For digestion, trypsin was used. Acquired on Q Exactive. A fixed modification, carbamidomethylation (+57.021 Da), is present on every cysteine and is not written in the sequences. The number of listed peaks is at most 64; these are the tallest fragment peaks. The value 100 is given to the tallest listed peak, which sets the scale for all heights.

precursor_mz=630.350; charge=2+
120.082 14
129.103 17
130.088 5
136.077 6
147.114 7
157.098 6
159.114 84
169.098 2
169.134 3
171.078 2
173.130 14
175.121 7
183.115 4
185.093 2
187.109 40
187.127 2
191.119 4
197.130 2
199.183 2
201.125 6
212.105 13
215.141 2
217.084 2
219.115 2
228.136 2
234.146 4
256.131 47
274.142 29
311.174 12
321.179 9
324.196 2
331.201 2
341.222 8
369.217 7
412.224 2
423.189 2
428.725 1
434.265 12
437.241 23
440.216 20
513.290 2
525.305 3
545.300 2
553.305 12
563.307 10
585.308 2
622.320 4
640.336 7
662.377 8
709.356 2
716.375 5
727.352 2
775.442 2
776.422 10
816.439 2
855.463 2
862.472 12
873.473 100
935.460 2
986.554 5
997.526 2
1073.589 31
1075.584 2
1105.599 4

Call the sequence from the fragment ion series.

The 2+ precursor at m/z 630.350 corresponds to a neutral mass of 1258.685 Da.

From the C-terminus, the y series, with water plus one proton (19.018) as its origin:
y1 147.114: +128.096 = K
y2 234.146: +87.032 = S
y3 321.179: +87.033 = S
y4 434.265: +113.086 = L/I
y5 563.307: +129.042 = E
y6 662.377: +99.070 = V
y7 776.422: +114.045 = N
y8 873.473: +97.051 = P
y9 986.554: +113.081 = L/I
y10 1073.589: +87.035 = S
MH+ - last y ion: 186.10 = maybe S + V; order not shown

Take a proton (1.007) as the start and read the b series from the N-terminus:
b2 187.109: +186.102 = maybe S + V; order not shown
b3 274.142: +87.033 = S

These steps get as far as (186.102 Da)SLPNVELSSK, leaving the gaps open. Each L may be isoleucine.

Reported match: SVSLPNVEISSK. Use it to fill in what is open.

SV accounts for the 186.102 gap (calc. 186.100).
Its calculated mass is 1258.677 Da, and the precursor gives 1258.685.

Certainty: near certain, 99%
Explained peaks:
873.473 y8
159.114 a2
256.131 b3-H2O
187.109 b2
1073.589 y10
274.142 b3
437.241 y8++
440.216 internal PNVE
129.103 y1-H2O
173.130 internal SL-CO
212.105 internal PN
434.265 y4
553.305 internal PNVEI
311.174 internal PNV
776.422 y7
563.307 y5
321.179 y3
662.377 y6
147.114 y1
369.217 b4-H2O
640.336 internal PNVEIS
201.125 internal SL
130.088 y1-NH3
986.554 y9
234.146 y2
183.115 internal SL-H2O
855.463 y8-H2O
412.224 internal SLPN
545.300 y5-H2O
169.098 b2-H2O
428.725 y8-NH3++